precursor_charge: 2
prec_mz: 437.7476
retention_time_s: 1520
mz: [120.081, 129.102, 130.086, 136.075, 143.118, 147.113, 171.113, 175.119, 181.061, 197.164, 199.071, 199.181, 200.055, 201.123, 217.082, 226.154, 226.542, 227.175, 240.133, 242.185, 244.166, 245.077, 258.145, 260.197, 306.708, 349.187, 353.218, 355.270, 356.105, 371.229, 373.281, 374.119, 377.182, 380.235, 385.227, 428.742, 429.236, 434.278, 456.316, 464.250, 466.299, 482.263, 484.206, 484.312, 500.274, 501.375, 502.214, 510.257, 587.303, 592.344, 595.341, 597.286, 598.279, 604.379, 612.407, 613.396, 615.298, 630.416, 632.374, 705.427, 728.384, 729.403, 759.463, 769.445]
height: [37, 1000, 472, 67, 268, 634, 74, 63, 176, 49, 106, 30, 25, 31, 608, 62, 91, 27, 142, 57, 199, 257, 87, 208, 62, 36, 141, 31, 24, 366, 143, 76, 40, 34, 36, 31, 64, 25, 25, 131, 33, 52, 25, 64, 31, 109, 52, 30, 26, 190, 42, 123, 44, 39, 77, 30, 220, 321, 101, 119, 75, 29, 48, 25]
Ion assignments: {"147.113": "y(1)", "260.197": "y(2)", "373.281": "y(3)", "630.416": "y(5)", "759.463": "y(6)", "380.235": "y(6)^2+", "245.077": "b(2)", "502.214": "b(4)", "615.298": "b(5)", "728.384": "b(6)", "129.102": "y(1)-H2O", "130.086": "y(1)-NH3", "242.185": "y(2)-H2O", "355.270": "y(3)-H2O", "484.312": "y(4)-H2O", "612.407": "y(5)-H2O", "613.396": "y(5)-NH3", "306.708": "y(5)-H2O^2+", "371.229": "y(6)-H2O^2+", "484.206": "b(4)-H2O", "597.286": "b(5)-H2O", "217.082": "a(2)", "587.303": "a(5)", "428.742": "parent-H2O^2+", "429.236": "parent-NH3^2+", "199.181": "internal-II-CO", "227.175": "internal-II", "240.133": "internal-EK-H2O", "258.145": "internal-EK", "500.274": "internal-EKEI"}
Putative peptide: DEKEIIK (prob. 85%); or DEEKIIK (prob. 15%)
These differ by one swap of neighbours.
PTMs: none; Elemental formula: C38H67N9O14; Calculated monoisotopic mass: 873.4807 Da; Matched intensity: 67%; Protein: Uncharacterized protein (ENT78_03850, A0A7V4KCG4); Protein positions: 91-97; Organism: Fervidobacterium pennivorans
Probably mixed in: GLIKGYPK, 2+, precursor 438.27. Ions: b(2) 171.113, y(2) 244.166, y(4) 464.250, y(5) 592.344, b(6) 632.374, y(6) 705.427

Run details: Species sampled: Fervidobacterium pennivorans DSM 9078. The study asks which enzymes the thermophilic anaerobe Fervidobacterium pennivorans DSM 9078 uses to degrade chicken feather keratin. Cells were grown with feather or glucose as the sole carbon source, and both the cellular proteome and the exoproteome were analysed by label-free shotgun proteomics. The protease here was trypsin. Data acquired on Orbitrap Exploris 480.